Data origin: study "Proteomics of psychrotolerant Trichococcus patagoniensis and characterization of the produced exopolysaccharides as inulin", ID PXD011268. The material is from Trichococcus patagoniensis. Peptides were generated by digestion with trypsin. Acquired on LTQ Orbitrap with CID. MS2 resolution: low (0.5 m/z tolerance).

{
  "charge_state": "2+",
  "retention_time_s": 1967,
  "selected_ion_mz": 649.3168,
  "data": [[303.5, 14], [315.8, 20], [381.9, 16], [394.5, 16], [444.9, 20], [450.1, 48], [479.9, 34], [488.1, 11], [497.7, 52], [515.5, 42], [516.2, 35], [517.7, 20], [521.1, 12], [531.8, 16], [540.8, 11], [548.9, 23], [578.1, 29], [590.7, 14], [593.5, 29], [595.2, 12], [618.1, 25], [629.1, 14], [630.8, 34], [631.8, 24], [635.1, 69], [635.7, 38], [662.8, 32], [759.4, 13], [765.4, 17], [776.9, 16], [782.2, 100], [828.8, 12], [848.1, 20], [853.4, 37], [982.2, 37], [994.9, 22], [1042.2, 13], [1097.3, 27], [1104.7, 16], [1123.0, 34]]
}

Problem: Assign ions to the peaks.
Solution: y3 +FQR (450.1); y4 +Q (578.1); y5 +G (635.1); y6 +F (782.2); y7 +A (853.4); y8 +E (982.2); y9 +D (1097.3); b3 +SLD (315.8); b4 +E (444.9); b5 +A (516.2); b6 +F (662.8); b8 +GQ (848.1); y5-NH3 (618.1)

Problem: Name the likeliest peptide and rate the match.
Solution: SLDEAFGQFQR (99%)

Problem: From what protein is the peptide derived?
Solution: Type I restriction enzyme endonuclease subunit (C8U37_11129, A0A2T5IJC6), residues 168 to 178.

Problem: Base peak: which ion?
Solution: The peak at m/z 782.2 comes from y6, that is, the last 6 residues (FGQFQR), charge 1+.

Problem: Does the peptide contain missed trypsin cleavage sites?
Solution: No.